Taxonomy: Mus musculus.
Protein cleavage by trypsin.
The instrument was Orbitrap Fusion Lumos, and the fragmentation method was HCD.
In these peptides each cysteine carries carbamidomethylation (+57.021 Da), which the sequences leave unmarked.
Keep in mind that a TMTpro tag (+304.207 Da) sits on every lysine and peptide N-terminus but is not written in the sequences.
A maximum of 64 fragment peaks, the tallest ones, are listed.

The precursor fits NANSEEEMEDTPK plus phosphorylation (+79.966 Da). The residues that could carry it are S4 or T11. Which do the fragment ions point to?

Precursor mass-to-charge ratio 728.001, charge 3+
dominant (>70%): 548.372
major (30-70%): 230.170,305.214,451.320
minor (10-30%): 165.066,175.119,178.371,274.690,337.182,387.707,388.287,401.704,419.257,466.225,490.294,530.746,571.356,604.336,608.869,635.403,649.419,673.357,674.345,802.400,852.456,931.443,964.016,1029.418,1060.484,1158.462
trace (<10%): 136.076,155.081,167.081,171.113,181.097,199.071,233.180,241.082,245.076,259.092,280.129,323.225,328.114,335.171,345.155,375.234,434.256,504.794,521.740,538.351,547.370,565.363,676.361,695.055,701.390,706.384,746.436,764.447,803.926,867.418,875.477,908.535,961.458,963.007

A modification at S4 accounts for y3 at 649.419, b6 at 1029.418 and b7 at 1158.462, whereas one at T11 does not. S4 carries the modification: NANS[+79.9663]EEEMEDTPK.

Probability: 99%
Peak annotations:
451.320: y1
548.372: y2
274.690: y2 2+
649.419: y3
764.447: y4
419.257: b1
490.294: b2
604.336: b3
1029.418: b6
1158.462: b7
746.436: y4-H2O
875.477: y5-H2O
673.357: b4-H3PO4
802.400: b5-H3PO4
931.443: b6-H3PO4
1060.484: b7-H3PO4
305.214: cleaved tag